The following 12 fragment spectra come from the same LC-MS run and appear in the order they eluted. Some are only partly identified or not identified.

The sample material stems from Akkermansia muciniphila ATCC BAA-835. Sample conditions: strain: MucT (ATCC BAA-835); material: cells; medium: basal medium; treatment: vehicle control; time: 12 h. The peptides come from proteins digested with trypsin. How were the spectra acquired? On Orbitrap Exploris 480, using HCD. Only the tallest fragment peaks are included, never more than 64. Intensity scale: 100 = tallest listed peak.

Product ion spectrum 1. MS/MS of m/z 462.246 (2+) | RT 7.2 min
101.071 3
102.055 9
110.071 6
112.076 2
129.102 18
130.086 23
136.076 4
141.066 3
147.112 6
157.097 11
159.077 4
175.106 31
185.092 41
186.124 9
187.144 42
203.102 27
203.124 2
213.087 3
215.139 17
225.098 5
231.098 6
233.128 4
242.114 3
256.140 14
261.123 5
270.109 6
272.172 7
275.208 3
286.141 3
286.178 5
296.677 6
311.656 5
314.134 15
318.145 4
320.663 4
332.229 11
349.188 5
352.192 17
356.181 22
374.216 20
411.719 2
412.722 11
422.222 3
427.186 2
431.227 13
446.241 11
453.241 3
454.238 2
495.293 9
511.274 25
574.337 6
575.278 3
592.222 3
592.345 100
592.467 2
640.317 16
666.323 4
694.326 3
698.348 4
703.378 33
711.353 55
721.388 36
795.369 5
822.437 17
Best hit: TTEPYGKK 99%
Taxon: Akkermansia muciniphila; Neutral mass: 922.477 Da
Peak identities: 102.055 (E immonium), 129.102 (y1-H2O), 130.086 (y1-NH3), 136.076 (Y immonium), 147.112 (y1), 175.106 (a2), 185.092 (b2-H2O), 186.124 (int(GK)), 203.102 (b2), 213.087 (int(TE-H2O)), 231.098 (int(TE)), 233.128 (int(PY-CO)), 261.123 (int(PY)), 275.208 (y2), 296.677 (y5++), 314.134 (b3-H2O), 318.145 (int(PYG)), 332.229 (y3), 349.188 (int(YGK)), 352.192 (y6-H2O++), 411.719 (y7++), 446.241 (int(PYGK)), 453.241 (precursor-H2O++), 495.293 (y4), 592.345 (y5), 703.378 (y6-H2O), 721.388 (y6), 822.437 (y7)

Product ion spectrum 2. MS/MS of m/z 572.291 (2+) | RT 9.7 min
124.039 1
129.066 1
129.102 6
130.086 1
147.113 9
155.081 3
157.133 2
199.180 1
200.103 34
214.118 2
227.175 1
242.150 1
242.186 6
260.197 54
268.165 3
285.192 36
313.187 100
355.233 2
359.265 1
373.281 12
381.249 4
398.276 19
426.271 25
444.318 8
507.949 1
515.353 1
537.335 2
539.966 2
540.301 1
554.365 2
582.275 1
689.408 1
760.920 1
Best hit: EQQQEVINR 30%; or EQQQEVLNR 30%; or something else 40%
Neutral mass: 1142.567 Da
Peak identities for the first candidate: none made

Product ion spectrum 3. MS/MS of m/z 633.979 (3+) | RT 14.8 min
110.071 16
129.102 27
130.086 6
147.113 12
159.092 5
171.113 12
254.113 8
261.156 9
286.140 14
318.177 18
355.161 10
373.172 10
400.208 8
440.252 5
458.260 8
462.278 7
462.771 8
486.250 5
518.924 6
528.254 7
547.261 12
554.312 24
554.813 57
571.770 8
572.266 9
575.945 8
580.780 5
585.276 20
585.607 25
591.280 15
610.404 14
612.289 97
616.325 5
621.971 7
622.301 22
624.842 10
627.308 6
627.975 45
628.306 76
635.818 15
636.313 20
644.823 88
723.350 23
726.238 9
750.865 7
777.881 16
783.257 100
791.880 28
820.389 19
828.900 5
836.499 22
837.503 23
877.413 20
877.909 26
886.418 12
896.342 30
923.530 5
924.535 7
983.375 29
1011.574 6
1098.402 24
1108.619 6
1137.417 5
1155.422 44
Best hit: WGRPDLRENYTGHGNK 90%
Taxon: Akkermansia muciniphila; Neutral mass: 1898.915 Da
Peak identities: 110.071 (H immonium), 129.102 (y1-H2O), 130.086 (y1-NH3), 147.113 (y1), 159.092 (W immonium), 261.156 (y2), 318.177 (y3), 400.208 (b3), 612.289 (b5), 627.975 (precursor-H2O+++), 628.306 (precursor-NH3+++), 635.818 (y11-H2O++), 636.313 (y11-NH3++), 644.823 (y11++), 723.350 (b12++), 750.865 (y13++), 791.880 (b13++), 820.389 (b14++), 877.413 (b15++), 877.909 (b15++ 13C)

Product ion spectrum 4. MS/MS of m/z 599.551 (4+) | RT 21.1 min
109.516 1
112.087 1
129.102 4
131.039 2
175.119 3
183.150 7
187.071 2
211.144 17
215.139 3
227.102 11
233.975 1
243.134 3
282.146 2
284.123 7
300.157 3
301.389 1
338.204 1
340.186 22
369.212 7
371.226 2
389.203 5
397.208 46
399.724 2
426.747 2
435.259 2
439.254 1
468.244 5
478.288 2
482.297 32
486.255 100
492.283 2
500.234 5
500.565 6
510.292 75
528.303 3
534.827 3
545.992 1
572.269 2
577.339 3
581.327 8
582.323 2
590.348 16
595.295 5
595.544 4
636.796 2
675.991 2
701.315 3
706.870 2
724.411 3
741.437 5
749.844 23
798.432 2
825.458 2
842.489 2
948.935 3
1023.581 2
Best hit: KEIKPSDVPEEERDYYLER 90%
Taxon: Akkermansia muciniphila; Neutral mass: 2394.175 Da
Peak identities: 112.087 (R-NH3 immonium), 175.119 (y1), 282.146 (y4-NH3++), 371.226 (b3), 399.724 (b7++), 482.297 (b4-NH3), 500.234 (y11+++), 500.565 (y11+++ 13C), 572.269 (y8++), 595.295 (precursor-NH3++++), 595.544 (precursor-NH3++++ 13C), 636.796 (y9++), 701.315 (y10++), 749.844 (y11++), 798.432 (b7), 948.935 (y15++)

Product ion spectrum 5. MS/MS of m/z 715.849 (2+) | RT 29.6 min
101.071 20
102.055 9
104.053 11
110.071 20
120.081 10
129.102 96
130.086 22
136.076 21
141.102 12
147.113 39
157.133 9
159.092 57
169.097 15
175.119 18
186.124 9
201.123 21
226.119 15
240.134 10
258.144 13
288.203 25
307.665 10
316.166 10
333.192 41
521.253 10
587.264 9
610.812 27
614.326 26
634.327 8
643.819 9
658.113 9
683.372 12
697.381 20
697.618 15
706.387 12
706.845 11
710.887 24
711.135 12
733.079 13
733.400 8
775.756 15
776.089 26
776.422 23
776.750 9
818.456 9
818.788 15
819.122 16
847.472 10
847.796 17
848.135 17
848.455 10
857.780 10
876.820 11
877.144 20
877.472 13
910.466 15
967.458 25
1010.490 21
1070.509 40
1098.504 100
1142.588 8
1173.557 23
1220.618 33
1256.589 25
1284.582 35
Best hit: SGLYGREFGMWK 99%
Taxon: Akkermansia muciniphila; Neutral mass: 1429.683 Da
Peak identities: 102.055 (E immonium), 104.053 (M immonium), 120.081 (F immonium), 129.102 (y1-H2O), 130.086 (y1-NH3), 136.076 (Y immonium), 147.113 (y1), 159.092 (W immonium), 240.134 (b3-H2O), 258.144 (b3), 316.166 (y2-NH3), 333.192 (y2), 521.253 (y4), 634.327 (b6), 643.819 (y10++), 706.845 (precursor-H2O++), 967.458 (b9), 1010.490 (y8), 1070.509 (a10), 1098.504 (b10), 1173.557 (y9), 1256.589 (a11), 1284.582 (b11)

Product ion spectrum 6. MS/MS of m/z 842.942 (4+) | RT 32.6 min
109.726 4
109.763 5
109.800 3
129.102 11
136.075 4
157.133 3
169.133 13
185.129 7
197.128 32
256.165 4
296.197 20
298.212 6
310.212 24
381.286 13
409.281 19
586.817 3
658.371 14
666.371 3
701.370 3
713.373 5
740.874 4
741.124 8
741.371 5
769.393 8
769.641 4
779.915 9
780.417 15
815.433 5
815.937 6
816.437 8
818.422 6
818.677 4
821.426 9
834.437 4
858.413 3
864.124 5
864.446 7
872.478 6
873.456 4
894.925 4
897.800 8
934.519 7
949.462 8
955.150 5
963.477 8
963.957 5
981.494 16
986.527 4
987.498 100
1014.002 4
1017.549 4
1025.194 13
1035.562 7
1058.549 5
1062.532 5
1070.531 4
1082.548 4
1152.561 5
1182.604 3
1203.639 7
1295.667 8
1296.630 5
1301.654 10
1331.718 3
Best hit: VPVLPGDTPESLHARIQEQEHTLYPAMIAR 90%
Taxon: Akkermansia muciniphila; Neutral mass: 3367.739 Da
Peak identities: 136.075 (Y immonium), 157.133 (int(IA-CO)), 169.133 (a2), 185.129 (int(IA)), 197.128 (b2), 296.197 (b3), 310.212 (int(PVL)), 381.286 (a4), 409.281 (b4), 586.817 (y10++), 658.371 (y6), 821.426 (y7), 864.124 (y22+++), 897.800 (y23+++), 934.519 (y8), 955.150 (y25+++), 987.498 (y26+++), 1017.549 (y9-H2O), 1025.194 (y27+++), 1035.562 (y9), 1082.548 (y18++), 1182.604 (y20++), 1295.667 (y22++), 1301.654 (y11)

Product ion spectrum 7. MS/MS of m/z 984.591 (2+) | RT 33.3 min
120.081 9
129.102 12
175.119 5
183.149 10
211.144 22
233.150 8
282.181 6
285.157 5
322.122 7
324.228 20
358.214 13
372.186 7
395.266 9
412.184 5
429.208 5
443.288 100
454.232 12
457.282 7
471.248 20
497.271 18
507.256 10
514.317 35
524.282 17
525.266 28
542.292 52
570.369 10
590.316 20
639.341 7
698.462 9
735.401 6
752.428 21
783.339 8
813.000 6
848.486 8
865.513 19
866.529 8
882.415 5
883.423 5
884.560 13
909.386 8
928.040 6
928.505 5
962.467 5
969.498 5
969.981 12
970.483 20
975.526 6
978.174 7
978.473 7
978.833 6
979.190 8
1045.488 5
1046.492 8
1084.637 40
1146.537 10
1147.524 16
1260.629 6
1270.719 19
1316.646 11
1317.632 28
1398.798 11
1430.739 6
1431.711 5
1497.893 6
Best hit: IPFIVKWPGVIKPGTTSK 90%
Taxon: Akkermansia muciniphila; Neutral mass: 1967.167 Da
Peak identities: 120.081 (F immonium), 129.102 (y1-H2O), 183.149 (a2), 211.144 (b2), 358.214 (b3), 457.282 (int(PFIV)), 570.369 (b5), 590.316 (y6), 698.462 (b6), 866.529 (b7-H2O), 928.040 (y17++), 1084.637 (y11), 1270.719 (y12), 1398.798 (y13), 1497.893 (y14)

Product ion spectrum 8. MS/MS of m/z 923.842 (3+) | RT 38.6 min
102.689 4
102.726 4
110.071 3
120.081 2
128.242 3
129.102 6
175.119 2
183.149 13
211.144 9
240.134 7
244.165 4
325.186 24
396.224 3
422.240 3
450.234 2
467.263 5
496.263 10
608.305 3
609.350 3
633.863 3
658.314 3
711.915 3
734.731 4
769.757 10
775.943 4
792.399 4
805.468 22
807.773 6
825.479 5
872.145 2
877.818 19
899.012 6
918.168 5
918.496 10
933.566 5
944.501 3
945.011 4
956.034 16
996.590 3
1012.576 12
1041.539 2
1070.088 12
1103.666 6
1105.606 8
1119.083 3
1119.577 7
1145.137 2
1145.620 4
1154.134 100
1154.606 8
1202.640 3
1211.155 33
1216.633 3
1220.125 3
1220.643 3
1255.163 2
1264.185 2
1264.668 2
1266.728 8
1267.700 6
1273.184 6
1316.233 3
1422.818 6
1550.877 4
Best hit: VGAIIDGLRERIEEAAGHPLNLNSPK 60%; or something else 40%
Neutral mass: 2768.504 Da
Peak identities: 110.071 (H immonium), 129.102 (a2), 244.165 (y2), 325.186 (int(PLN)), 711.915 (b13++), 918.168 (precursor-NH3+++), 918.496 (precursor-NH3+++ 13C), 944.501 (b18++), 945.011 (b18++ 13C), 1154.134 (b22-H2O++), 1154.606 (b22-NH3++), 1211.155 (b23-H2O++), 1255.163 (b24-NH3++), 1422.818 (b13)

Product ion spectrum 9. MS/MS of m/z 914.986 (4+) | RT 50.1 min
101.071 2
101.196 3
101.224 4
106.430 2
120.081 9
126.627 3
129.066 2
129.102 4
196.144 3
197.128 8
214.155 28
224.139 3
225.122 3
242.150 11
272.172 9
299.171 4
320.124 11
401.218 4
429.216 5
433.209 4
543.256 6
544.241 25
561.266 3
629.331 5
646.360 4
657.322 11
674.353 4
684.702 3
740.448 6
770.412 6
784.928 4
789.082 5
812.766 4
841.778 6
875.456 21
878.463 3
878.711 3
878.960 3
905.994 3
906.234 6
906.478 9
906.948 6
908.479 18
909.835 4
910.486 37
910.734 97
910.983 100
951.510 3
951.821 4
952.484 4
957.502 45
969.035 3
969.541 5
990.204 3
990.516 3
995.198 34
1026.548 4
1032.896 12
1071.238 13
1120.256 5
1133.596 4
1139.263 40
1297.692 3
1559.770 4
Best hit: QIGFDIIFVTSAPTDDEGRDLLRALGVPMREPK 90%
Taxon: Akkermansia muciniphila; Neutral mass: 3655.915 Da
Peak identities: 101.071 (a1), 120.081 (F immonium), 129.102 (y1-H2O), 197.128 (int(VP)), 214.155 (a2), 224.139 (b2-H2O), 225.122 (b2-NH3), 242.150 (b2), 299.171 (b3), 320.124 (int(GFD)), 429.216 (b4-NH3), 433.209 (int(IGFD)), 543.256 (b5-H2O), 544.241 (b5-NH3), 561.266 (b5), 646.360 (y17+++), 657.322 (b6-NH3), 674.353 (b6), 684.702 (y18+++), 740.448 (y13++), 770.412 (b7-NH3), 789.082 (y21+++), 812.766 (y22+++), 841.778 (y23+++), 875.456 (y24+++), 908.479 (y25+++), 910.486 (precursor-H2O++++), 910.734 (precursor-NH3++++), 910.983 (precursor-NH3++++ 13C), 957.502 (y26+++), 969.035 (y17++), 969.541 (y17++ 13C), 995.198 (y27+++), 1026.548 (y18++), 1032.896 (y28+++), 1071.238 (y29+++), 1120.256 (y30+++), 1139.263 (y31+++)

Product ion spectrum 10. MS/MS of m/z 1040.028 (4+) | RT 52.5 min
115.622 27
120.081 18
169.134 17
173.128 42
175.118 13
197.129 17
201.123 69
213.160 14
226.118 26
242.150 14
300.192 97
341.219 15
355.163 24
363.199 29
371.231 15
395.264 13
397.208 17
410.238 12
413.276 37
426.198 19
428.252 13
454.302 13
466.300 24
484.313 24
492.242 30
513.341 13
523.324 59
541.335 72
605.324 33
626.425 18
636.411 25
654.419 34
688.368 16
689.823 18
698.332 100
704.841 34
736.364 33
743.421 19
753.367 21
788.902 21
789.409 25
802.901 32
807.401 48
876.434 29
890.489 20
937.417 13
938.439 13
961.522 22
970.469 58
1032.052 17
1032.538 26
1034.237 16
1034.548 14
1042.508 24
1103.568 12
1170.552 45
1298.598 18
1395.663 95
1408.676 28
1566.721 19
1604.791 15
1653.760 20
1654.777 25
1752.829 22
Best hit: SIVLAGIPVAEMAGGSHPLFNPVFVSGNPQEAYAMLESTR 90%
Taxon: Akkermansia muciniphila; Neutral mass: 4156.083 Da
Peak identities: 120.081 (F immonium), 169.134 (int(PV-CO)), 173.128 (a2), 175.118 (y1), 197.129 (int(PV)), 201.123 (b2), 213.160 (int(IV)), 226.118 (int(PQ)), 242.150 (int(LAG)), 300.192 (b3), 341.219 (int(VLAG)), 355.163 (int(PQE)), 363.199 (y3), 395.264 (b4-H2O), 397.208 (int(PVAE)), 413.276 (b4), 426.198 (int(PQEA)), 466.300 (b5-H2O), 484.313 (b5), 492.242 (y4), 513.341 (a6), 523.324 (b6-H2O), 541.335 (b6), 605.324 (y5), 626.425 (a7), 636.411 (b7-H2O), 654.419 (b7), 689.823 (y12-NH3++), 698.332 (y12++), 736.364 (y6), 807.401 (y7), 970.469 (y8), 1170.552 (y10), 1298.598 (y11), 1395.663 (y12), 1566.721 (y14), 1653.760 (y15), 1654.777 (y15 13C), 1752.829 (y16)

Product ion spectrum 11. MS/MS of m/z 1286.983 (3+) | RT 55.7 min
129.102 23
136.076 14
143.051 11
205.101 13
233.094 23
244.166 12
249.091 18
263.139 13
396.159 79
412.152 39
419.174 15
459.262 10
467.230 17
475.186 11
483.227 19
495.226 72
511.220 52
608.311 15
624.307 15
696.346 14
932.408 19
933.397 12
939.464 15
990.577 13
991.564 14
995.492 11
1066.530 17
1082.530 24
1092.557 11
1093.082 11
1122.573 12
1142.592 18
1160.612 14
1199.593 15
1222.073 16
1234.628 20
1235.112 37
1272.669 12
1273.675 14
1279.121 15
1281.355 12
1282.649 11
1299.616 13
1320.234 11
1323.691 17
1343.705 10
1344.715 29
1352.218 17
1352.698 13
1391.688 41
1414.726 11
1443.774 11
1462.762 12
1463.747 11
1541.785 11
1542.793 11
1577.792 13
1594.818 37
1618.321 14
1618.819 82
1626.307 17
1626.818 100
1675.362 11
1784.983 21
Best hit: KVLTDMESLIRQFMTTTMGVNAPAGQVYFAAENPK 60%; or something else 40%
Neutral mass: 3857.927 Da
Peak identities: 129.102 (y1-H2O), 136.076 (Y immonium), 244.166 (y2), 696.346 (y13++), 939.464 (y8), 1092.557 (b19++), 1234.628 (b22++), 1391.688 (y13), 1462.762 (y14), 1577.792 (y29-NH3++)

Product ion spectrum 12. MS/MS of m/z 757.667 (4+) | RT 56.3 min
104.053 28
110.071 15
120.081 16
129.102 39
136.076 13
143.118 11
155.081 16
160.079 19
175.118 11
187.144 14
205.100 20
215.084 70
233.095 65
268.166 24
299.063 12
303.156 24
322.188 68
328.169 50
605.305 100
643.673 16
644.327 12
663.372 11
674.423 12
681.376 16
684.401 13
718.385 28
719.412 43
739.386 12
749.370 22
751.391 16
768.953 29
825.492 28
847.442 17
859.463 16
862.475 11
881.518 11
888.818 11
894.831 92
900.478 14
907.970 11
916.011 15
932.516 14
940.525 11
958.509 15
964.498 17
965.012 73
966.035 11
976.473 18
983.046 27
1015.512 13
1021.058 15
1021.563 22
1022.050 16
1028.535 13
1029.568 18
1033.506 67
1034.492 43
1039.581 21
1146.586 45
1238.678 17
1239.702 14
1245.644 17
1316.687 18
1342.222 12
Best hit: MTIPGILEEKLSSALKAVLGEELPADFR 99%
Taxon: Akkermansia muciniphila; Neutral mass: 3026.639 Da
Peak identities: 104.053 (M immonium), 120.081 (F immonium), 155.081 (int(PG)), 175.118 (y1), 205.100 (a2), 215.084 (b2-H2O), 233.095 (b2), 268.166 (int(IPG)), 303.156 (y5++), 322.188 (y2), 328.169 (b3-H2O), 605.305 (y5), 718.385 (y6), 847.442 (y7), 862.475 (y24+++), 894.831 (y25+++), 932.516 (y26+++), 958.509 (y18++), 976.473 (y8), 1033.506 (y9), 1146.586 (y10), 1245.644 (y11), 1316.687 (y12)